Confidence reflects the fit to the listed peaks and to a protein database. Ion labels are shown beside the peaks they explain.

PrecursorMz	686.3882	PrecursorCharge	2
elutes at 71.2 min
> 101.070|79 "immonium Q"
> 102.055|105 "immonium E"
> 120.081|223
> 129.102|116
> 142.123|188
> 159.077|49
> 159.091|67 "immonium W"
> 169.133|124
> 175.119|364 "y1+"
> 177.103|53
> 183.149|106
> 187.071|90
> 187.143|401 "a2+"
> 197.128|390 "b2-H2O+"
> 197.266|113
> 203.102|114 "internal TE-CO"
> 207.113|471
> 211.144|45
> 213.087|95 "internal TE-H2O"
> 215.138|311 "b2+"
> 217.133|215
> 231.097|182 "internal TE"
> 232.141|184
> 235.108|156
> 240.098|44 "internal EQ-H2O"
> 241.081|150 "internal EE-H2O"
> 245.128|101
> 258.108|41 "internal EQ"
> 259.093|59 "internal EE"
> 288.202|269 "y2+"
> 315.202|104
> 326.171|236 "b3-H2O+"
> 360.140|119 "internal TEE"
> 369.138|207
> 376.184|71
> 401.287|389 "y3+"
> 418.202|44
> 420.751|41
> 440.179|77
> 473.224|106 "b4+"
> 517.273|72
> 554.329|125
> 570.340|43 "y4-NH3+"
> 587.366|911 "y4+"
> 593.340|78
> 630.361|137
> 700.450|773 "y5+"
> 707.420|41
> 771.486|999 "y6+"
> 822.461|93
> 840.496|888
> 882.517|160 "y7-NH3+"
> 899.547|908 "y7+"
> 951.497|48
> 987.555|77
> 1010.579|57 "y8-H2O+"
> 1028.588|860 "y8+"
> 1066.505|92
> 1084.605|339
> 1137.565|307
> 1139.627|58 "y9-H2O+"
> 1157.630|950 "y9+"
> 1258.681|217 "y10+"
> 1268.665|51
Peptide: LTEEQALWIIR (secure)
Intensity explained: 65%; Bonds covered: 10 of 10; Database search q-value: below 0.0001; Protein's organism: Sordaria macrospora
Apparently also in the isolation window: ADTPFPILVADGR, charge 2, m/z 686.37; its peaks: b2+ at 187.071 | y2+ at 232.141 | y4+ at 418.202 | y5+ at 517.273 | y6+ at 630.361 | y8+ at 840.496 | y9+ at 987.555

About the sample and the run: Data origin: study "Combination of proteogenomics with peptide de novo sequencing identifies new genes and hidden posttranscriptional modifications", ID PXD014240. The analysed material came from Sordaria macrospora. Experimental condition: strain: R19027 (wild type); genotype: wild type; genome: PRJNA391581; material: mycelium; time: 7 days; medium: BMM liquid medium; method: trypsin digestion, pH 8. The peptides result from digestion with trypsin.